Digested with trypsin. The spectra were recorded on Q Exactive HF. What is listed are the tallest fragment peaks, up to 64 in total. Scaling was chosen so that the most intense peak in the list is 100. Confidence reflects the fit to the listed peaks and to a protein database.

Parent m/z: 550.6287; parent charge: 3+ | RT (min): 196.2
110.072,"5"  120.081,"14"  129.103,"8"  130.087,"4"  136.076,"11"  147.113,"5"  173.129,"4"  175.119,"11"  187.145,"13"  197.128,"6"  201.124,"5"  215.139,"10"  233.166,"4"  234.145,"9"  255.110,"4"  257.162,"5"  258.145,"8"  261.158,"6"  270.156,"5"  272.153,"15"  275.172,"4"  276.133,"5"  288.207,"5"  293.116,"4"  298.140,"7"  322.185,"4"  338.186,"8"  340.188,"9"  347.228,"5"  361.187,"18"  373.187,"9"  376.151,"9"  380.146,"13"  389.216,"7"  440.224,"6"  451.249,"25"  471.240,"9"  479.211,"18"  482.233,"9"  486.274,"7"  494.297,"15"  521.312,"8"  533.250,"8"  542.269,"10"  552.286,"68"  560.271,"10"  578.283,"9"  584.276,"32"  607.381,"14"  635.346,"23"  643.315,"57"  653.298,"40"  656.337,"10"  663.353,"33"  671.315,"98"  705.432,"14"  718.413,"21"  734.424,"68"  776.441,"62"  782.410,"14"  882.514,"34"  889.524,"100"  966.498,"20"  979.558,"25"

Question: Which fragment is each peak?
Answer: 147.113 y1, 234.145 y2, 347.228 y3, 494.297 y4, 607.381 y5, 882.514 y7, 979.558 y8, 440.224 b4, 584.276 b6, 671.315 b7, 129.103 y1-18, 130.087 y1-17, 718.413 y6-17, 255.110 b2-17, 653.298 b7-18, 643.315 b12-18^2, 373.187 internal-PFQ, 389.216 internal-FQL, 486.274 internal-PFQL, 120.081 immonium F

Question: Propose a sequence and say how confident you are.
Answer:
1) DRPASGSPFQLFLSK [near certain, 99%]

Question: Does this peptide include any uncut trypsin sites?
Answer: No missed sites.

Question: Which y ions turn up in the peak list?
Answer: y1, y2, y3, y4, y5, y7 and y8.